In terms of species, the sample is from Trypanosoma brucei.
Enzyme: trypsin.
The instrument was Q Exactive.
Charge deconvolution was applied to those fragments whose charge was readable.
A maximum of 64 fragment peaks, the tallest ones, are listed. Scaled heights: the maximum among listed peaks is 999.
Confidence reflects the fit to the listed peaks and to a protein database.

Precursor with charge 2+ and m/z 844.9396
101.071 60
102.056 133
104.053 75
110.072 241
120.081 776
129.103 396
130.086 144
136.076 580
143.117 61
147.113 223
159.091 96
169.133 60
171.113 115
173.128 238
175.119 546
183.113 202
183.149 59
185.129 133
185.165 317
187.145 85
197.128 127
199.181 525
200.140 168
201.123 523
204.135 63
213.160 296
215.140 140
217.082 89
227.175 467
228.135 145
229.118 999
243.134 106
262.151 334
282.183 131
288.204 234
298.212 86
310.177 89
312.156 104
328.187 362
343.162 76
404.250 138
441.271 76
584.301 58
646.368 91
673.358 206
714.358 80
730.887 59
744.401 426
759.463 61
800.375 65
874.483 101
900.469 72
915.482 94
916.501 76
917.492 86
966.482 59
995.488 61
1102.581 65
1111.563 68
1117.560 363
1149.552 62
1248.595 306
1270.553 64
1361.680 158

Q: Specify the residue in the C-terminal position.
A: Lysine, written K.

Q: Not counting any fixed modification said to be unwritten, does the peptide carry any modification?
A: No, none to report.

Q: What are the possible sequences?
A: EVVLMENDILESLGK, confident

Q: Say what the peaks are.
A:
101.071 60 unknown
102.056 133 a1
104.053 75 M immonium
110.072 241 unknown
120.081 776 unknown
129.103 396 y1-H2O
130.086 144 y1-NH3
136.076 580 unknown
143.117 61 unknown
147.113 223 y1
159.091 96 unknown
169.133 60 unknown
171.113 115 unknown
173.128 238 unknown
175.119 546 unknown
183.113 202 unknown
183.149 59 unknown
185.129 133 unknown
185.165 317 unknown
187.145 85 unknown
197.128 127 unknown
199.181 525 unknown
200.140 168 unknown
201.123 523 a2
204.135 63 y2
213.160 296 unknown
215.140 140 unknown
217.082 89 unknown
227.175 467 unknown
228.135 145 unknown
229.118 999 b2
243.134 106 unknown
262.151 334 unknown
282.183 131 unknown
288.204 234 unknown
298.212 86 unknown
310.177 89 b3-H2O
312.156 104 unknown
328.187 362 b3
343.162 76 int. NDI
404.250 138 y4
441.271 76 b4
584.301 58 unknown
646.368 91 y6
673.358 206 unknown
714.358 80 unknown
730.887 59 y13 2+
744.401 426 unknown
759.463 61 y7
800.375 65 unknown
874.483 101 y8
900.469 72 unknown
915.482 94 unknown
916.501 76 unknown
917.492 86 unknown
966.482 59 unknown
995.488 61 unknown
1102.581 65 unknown
1111.563 68 unknown
1117.560 363 y10
1149.552 62 unknown
1248.595 306 y11
1270.553 64 unknown
1361.680 158 y12

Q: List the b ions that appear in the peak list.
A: b2, b3 and b4.